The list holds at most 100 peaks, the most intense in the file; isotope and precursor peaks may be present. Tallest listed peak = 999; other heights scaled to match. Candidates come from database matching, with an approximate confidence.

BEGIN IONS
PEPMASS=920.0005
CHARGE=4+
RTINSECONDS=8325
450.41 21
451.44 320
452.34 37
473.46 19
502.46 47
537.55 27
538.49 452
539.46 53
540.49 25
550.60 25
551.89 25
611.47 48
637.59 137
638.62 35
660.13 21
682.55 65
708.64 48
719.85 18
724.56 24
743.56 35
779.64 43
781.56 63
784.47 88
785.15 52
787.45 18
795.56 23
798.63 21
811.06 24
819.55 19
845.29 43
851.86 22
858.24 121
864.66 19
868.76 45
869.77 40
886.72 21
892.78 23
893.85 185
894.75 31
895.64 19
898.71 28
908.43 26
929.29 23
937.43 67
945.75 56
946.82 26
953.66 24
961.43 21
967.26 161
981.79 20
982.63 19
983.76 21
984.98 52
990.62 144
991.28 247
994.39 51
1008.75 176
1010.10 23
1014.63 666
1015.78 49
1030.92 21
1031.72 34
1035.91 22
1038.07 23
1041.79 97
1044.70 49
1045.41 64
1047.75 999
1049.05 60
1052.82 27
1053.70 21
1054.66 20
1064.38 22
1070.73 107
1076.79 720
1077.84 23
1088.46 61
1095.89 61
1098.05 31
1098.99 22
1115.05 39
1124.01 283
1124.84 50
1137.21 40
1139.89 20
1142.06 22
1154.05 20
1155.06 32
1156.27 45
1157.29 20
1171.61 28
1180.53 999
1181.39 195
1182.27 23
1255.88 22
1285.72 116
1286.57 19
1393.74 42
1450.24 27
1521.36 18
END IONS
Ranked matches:
1) [TMTpro]-EVEAVIPDHC[Carbamidomethyl]IFASNTSALPISEIAAVSK[TMTpro] (99%)
Elemental formula: C151[13C]14H268N36[15N]4O51S
Calculated monoisotopic mass: 3675.9679 Da
Precursor error: +1.4 ppm
Share of listed intensity explained: 40%
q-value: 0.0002
Protein match: Trifunctional enzyme subunit alpha, mitochondrial (HADHA, P40939)
Residues: 461-489
Taxon: Homo sapiens
Neutral mass: 3675.973 Da
Fragment matches: 1180.53 = b19^2+ | 1014.63 = a7 or b26^3+ | 538.49 = y2 | 451.44 = y1 | 1124.01 = b18^2+ | 893.85 = b13^2+ | 637.59 = y3 | 858.24 = b12^2+ | 784.47 = b11^2+ | 945.75 = b6 | 539.46 = y2 isotope | 708.64 = y4 | 779.64 = y5 | 452.34 = y1 isotope | 638.62 = y3 isotope | 892.78 = y6

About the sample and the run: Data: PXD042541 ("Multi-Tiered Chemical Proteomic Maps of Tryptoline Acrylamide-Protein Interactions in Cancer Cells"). Source species: Homo sapiens. Experimental condition: strain: Ramos; material: cells. Protease used: trypsin. Fragmentation used: CID. Fragment tolerance: 0.5 m/z.